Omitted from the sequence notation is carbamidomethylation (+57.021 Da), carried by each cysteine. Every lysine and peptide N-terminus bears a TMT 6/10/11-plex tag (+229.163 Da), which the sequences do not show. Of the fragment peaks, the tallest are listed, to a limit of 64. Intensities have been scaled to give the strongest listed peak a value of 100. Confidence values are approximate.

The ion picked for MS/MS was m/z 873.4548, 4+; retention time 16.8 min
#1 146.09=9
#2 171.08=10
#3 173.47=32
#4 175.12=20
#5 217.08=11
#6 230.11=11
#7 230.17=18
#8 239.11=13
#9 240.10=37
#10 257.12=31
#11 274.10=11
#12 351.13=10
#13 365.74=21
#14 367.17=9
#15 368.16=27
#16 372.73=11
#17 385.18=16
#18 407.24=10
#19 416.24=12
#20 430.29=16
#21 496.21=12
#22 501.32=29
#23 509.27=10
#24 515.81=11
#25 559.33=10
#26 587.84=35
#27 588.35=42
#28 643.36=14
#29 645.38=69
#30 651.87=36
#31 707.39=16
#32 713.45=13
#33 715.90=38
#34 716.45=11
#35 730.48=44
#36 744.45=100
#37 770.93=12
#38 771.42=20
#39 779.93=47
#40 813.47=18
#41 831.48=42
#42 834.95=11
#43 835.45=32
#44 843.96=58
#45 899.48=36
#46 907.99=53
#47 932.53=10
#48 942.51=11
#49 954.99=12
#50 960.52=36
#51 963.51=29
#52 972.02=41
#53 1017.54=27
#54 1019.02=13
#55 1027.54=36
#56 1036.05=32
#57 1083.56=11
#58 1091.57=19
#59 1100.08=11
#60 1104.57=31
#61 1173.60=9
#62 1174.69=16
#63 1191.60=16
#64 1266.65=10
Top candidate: SIASGVSEGSSTQQQQQQQQGSGSGVPTKR
Confidence: 99%
Calculated monoisotopic mass: 3489.7814 Da | Precursor error: +2.5 ppm | From protein: Uncharacterized protein (CTHT_0040450, G0S9Z6) | Protein positions: 209-238 | Measured neutral mass: 3489.790 Da | Stretches of unproven order: S1-I2, S4-G5, G23-V26, P27-K29
Ion assignments: 175.12 is y(1) +R; 730.48 is y(4) +PTK; 365.74 is y(4)++; 515.81 is y(8)++; 559.33 is y(9)++ +S; 587.84 is y(10)++ +G; 651.87 is y(11)++ +Q; 715.90 is y(12)++ +Q; 779.93 is y(13)++ +Q; 843.96 is y(14)++ +Q; 907.99 is y(15)++ +Q; 972.02 is y(16)++ +Q; 1036.05 is y(17)++ +Q; 1100.08 is y(18)++ +Q; 430.29 is b(2) +SI; 501.32 is b(3) +A; 645.38 is b(5) +SG; 744.45 is b(6) +V; 831.48 is b(7) +S; 960.52 is b(8) +E; 1017.54 is b(9) +G; 1104.57 is b(10) +S; 1191.60 is b(11) +S; 713.45 is y(4)-NH3; 643.36 is y(11)-NH3++; 707.39 is y(12)-NH3++; 770.93 is y(13)-H2O++; 771.42 is y(13)-NH3++; 834.95 is y(14)-H2O++; 835.45 is y(14)-NH3++; 899.48 is y(15)-NH3++; 963.51 is y(16)-NH3++; 1027.54 is y(17)-NH3++; 1091.57 is y(18)-NH3++; 813.47 is b(7)-H2O; 942.51 is b(8)-H2O; 1173.60 is b(11)-H2O; 716.45 is a(6); 932.53 is a(8); 217.08 is int(SE); 230.11 is int(TQ); 257.12 is int(QQ); 274.10 is int(SEG); 385.18 is int(QQQ); 230.17 is intact tag; 588.35 is y(10)++ M+1

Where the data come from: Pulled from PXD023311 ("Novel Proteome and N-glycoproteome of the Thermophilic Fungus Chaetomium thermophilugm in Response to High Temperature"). Origin (species): Thermochaetoides thermophila. Recorded for this sample: strain: CGMCC 3.17990; material: mycelium; medium: CCM medium; time: 3 days growth; temperature: 30, 50 and 55 °C mixed in one TMT set; fraction: 2. Cleavage enzyme: trypsin. Mass spectrometer Q Exactive Plus, fragmentation HCD.